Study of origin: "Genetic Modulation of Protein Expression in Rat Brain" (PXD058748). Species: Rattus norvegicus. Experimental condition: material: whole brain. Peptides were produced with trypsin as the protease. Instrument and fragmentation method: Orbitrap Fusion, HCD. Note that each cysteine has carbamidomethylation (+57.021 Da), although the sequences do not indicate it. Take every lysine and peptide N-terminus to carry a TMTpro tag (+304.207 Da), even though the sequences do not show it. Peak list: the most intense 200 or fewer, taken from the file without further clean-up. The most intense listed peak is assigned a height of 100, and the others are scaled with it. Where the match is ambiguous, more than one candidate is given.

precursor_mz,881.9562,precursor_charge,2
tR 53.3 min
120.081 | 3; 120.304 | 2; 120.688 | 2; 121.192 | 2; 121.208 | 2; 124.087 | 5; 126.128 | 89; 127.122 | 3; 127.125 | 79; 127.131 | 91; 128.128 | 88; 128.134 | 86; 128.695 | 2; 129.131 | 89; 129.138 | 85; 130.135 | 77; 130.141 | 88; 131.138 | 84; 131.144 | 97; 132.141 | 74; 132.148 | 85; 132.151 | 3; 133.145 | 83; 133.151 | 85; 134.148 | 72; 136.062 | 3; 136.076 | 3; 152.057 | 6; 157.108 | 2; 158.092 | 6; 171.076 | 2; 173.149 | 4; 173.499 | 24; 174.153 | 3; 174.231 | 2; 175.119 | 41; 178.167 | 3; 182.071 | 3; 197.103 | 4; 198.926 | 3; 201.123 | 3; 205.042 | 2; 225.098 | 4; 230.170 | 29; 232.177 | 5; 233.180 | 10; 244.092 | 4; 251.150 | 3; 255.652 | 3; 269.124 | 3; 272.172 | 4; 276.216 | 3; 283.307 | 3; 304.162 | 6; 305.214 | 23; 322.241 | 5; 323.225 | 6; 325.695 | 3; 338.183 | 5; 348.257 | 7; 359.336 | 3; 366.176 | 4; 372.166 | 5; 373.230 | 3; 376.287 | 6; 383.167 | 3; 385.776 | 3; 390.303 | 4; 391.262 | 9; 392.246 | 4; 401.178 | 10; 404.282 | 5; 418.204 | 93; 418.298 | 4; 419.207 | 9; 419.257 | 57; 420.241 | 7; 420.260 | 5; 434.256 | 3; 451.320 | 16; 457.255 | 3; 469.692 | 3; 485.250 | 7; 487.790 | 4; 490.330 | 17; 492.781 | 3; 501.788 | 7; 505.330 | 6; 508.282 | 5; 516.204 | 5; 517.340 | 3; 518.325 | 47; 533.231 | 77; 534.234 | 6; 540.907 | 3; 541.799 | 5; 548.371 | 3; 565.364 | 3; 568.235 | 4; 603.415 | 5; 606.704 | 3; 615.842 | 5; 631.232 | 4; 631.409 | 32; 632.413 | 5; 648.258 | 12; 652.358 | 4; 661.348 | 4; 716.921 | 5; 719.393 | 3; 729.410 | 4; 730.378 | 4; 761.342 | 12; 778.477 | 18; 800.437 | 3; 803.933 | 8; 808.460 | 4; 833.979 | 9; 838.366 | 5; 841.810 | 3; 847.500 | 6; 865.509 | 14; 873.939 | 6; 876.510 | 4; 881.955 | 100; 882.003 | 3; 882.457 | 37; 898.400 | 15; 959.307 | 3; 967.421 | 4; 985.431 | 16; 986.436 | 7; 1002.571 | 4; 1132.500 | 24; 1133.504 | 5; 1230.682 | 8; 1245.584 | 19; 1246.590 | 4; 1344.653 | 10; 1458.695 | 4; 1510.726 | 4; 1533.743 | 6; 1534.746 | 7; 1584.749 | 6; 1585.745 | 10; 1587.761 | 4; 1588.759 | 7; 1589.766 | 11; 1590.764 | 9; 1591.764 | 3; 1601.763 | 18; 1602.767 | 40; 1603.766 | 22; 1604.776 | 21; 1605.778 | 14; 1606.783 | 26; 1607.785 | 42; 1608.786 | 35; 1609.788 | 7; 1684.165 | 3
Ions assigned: y(1) = 175.119; y(2) = 304.162; y(3) = 418.204; y(4) = 533.231; y(5) = 648.258; y(6) = 761.342; y(7) = 898.400; y(8) = 985.431; y(9) = 1132.500; y(10) = 1245.584; y(11) = 1344.653; b(1) = 419.257; b(2) = 518.325; b(3) = 631.409; b(4) = 778.477; b(5) = 865.509; b(6) = 1002.571; b(6)(2+) = 501.788; b(8) = 1230.682; b(8)(2+) = 615.842; b(10)(2+) = 730.378; y(1)-H2O = 157.108; y(1)-NH3 = 158.092; y(3)-NH3 = 401.178; y(4)-NH3 = 516.204; y(5)-NH3 = 631.232; y(6)-H2O(2+) = 372.166; y(8)-H2O = 967.421; b(5)-H2O = 847.500; b(6)-H2O(2+) = 492.781; a(1) = 391.262; a(2) = 490.330; a(3) = 603.415; parent(2+) = 881.955; int. SH-CO = 197.103; int. SH = 225.098; int. NE = 244.092; int. HL = 251.150; int. SHL = 338.183; int. HLD = 366.176; int. LFSH = 485.250; F immonium = 120.081; whole tag = 305.214; reporter = 126.128; reporter = 127.122; reporter = 127.125; reporter = 127.131; reporter = 128.128; reporter = 128.134; reporter = 129.131; reporter = 129.138; reporter = 130.135; reporter = 130.141; reporter = 131.138; reporter = 131.144; reporter = 132.141; reporter = 132.148; reporter = 132.151; reporter = 133.145; reporter = 133.151; reporter = 134.148; y(3) isotope = 419.207; b(1) isotope = 420.260; y(4) isotope = 534.234; b(3) isotope = 632.413; parent(2+) isotope = 882.457; y(8) isotope = 986.436; y(9) isotope = 1133.504; y(10) isotope = 1246.590
Candidate peptides: {"NVLFSHLDDNER": 0.99}
Modifications: only the fixed ones | Chemical formula: C70[13C]7H120N20[15N]2O25 | Monoisotopic mass: 1761.8971 Da | Precursor error: +0.5 ppm | Bonds covered: 11 of 11 | Observed mass: 1761.898 Da